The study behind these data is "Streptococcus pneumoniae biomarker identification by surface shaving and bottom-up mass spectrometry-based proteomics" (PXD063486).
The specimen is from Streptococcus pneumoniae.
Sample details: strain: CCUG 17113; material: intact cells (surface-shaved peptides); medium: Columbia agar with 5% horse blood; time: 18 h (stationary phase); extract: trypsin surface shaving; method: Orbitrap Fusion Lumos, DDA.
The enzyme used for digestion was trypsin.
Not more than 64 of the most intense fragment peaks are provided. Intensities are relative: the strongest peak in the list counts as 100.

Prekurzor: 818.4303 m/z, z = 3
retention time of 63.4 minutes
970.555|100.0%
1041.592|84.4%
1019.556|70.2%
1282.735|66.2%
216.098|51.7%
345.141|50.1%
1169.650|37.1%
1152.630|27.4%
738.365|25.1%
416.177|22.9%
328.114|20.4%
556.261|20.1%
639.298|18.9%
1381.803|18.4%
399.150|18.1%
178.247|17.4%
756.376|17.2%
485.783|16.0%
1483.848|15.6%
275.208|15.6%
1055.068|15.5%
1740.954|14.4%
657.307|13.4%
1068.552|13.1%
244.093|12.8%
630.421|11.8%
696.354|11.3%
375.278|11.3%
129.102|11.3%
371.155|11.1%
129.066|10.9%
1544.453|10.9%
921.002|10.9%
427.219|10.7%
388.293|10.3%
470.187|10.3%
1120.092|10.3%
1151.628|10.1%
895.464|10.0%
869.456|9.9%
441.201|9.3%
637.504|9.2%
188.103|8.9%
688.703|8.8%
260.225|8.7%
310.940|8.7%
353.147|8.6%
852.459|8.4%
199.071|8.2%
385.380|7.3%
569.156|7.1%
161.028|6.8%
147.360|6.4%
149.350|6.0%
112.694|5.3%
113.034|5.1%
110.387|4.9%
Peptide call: TNEAPTVEETVLQAPQDEIIKK (prob. 0.99)
Calculated monoisotopic mass: 2452.2697 Da; Precursor error: -0.3 ppm; Bonds covered: 11 of 21; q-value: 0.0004; Protein match: Zinc metalloprotease ZmpB (zmpB, Q8DQN5); Location: 491-512; Residues whose order the peaks leave open: T1-N2, P5-T10, P15-D17, E18-I19
Peaks accounted for:
970.56,y8
1041.59,y9
1019.56,y18++
1282.74,y11
216.10,b2
345.14,b3
1169.65,y10
1152.63,y10-NH3
416.18,b4
328.11,b3-NH3
556.26,PTVEE internal
1381.80,y12
399.15,b4-NH3
485.78,y8++
275.21,y2
1055.07,y19++
657.31,PTVEET internal
244.09,NE internal
630.42,y5
696.35,PQDEII internal
129.10,y1-H2O
427.22,PTVE internal
388.29,y3
470.19,PQDE internal
188.10,a2
199.07,b2-NH3